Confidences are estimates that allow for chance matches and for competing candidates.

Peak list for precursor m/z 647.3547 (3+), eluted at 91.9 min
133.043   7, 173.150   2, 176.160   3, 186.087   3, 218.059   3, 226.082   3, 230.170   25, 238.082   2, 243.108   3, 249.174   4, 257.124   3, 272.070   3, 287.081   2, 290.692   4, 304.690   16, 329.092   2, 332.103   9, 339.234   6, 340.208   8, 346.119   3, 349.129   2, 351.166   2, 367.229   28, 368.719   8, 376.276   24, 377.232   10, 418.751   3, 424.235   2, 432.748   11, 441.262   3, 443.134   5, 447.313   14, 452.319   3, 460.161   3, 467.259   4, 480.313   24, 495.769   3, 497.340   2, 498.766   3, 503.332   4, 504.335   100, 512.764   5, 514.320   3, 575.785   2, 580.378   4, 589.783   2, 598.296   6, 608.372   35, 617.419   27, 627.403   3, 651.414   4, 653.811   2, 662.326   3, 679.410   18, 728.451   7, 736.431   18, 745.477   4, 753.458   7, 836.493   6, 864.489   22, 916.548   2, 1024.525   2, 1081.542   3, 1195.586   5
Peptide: (tmt)-HIQAGQC(cam)GNQIGAK(tmt)
Certainty: tentative
Could also be: (tmt)-HLQAGQC(cam)GNQIGAK(tmt) [tentative]
The I/L forms fit the peaks equally well.
Observed mass: 1939.042 Da
Fragment matches (first sequence): 376.276 [y1]; 447.313 [y2]; 504.335 [y3]; 617.419 [y4]; 745.477 [y5]; 916.548 [y7]; 367.229 [b1]; 480.313 [b2]; 608.372 [b3]; 304.690 [b3++]; 679.410 [b4]; 340.208 [b4++]; 736.431 [b5]; 368.719 [b5++]; 864.489 [b6]; 432.748 [b6++]; 1024.525 [b7]; 512.764 [b7++]; 1081.542 [b8]; 1195.586 [b9]; 598.296 [b9++]; 662.326 [b10++]; 728.451 [y5-NH3]; 424.235 [b6-NH3++]; 589.783 [b9-NH3++]; 653.811 [b10-NH3++]; 339.234 [a1]; 452.319 [a2]; 580.378 [a3]; 651.414 [a4]; 836.493 [a6]; 186.087 [int(GQ)]; 218.059 [int(C(cam)G)]; 243.108 [int(NQ)]; 257.124 [int(QAG)]; 332.103 [int(C(cam)GN)]; 346.119 [int(GQC(cam))]; 460.161 [int(QC(cam)GN)]; 133.043 [imm(C(cam))]; 230.170 [tag ion]

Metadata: Organism(s): Homo sapiens. Sample details: material: lung tissue; clinical group: never-smoker lung adenocarcinoma without EGFR or ALK alteration; extract: tryptic peptides, high-pH reversed-phase fraction, global proteome; fraction: 1. Proteolytic enzyme: trypsin. Instrument: Q Exactive, HCD.